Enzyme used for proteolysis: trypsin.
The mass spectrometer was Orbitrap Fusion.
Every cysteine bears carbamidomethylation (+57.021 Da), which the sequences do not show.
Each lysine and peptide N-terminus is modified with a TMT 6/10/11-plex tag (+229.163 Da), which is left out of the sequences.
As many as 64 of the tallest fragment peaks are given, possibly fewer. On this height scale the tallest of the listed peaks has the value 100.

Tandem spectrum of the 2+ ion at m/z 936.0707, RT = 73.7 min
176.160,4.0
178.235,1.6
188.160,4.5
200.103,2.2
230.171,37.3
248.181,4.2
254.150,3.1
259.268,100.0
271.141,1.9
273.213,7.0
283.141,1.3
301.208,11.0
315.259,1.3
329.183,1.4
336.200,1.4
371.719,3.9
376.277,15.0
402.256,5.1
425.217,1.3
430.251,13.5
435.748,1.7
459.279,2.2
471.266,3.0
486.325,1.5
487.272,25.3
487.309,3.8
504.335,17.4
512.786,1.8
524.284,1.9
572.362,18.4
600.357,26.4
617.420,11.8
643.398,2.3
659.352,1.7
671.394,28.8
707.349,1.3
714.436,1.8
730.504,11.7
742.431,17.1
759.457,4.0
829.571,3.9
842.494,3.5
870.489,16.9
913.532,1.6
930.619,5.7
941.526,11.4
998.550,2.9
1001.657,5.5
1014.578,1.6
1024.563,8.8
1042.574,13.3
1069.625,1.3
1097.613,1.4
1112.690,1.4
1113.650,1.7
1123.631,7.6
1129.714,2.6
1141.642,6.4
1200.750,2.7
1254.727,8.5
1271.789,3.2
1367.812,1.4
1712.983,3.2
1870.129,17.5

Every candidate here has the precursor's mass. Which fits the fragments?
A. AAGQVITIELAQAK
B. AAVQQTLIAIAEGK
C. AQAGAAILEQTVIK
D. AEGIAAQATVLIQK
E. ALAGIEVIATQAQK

D, which is AEGIAAQATVLIQK. Series b and y, matched ions: 2 for A, 2 for B, 2 for C, 22 for D and 4 for E.

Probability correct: 0.99
Fragment ions: 230.17 [whole tag], 671.39 [b5], 600.36 [b4], 487.27 [b3], 572.36 [a4], 504.34 [y2], 742.43 [b6], 870.49 [b7], 376.28 [y1], 430.25 [b2], 1042.57 [b9], 617.42 [y3], 730.50 [y4], 941.53 [b8], 301.21 [b1], 1024.56 [b9-H2O], 1254.73 [b11], 1123.63 [b10-H2O], 273.21 [a1], 1141.64 [b10], 930.62 [y6], 1001.66 [y7], 402.26 [a2], 829.57 [y5], 487.31 [y2-NH3], 842.49 [a7], 1271.79 [y10], 1200.75 [y9], 1129.71 [y8], 643.40 [a5], 459.28 [a3], 200.10 [int(AQ)], 271.14 [int(AAQ)], 714.44 [a6], 1113.65 [a10], 1014.58 [a9], 913.53 [a8], 486.33 [y2-H2O], 1367.81 [b12], 1112.69 [y8-NH3]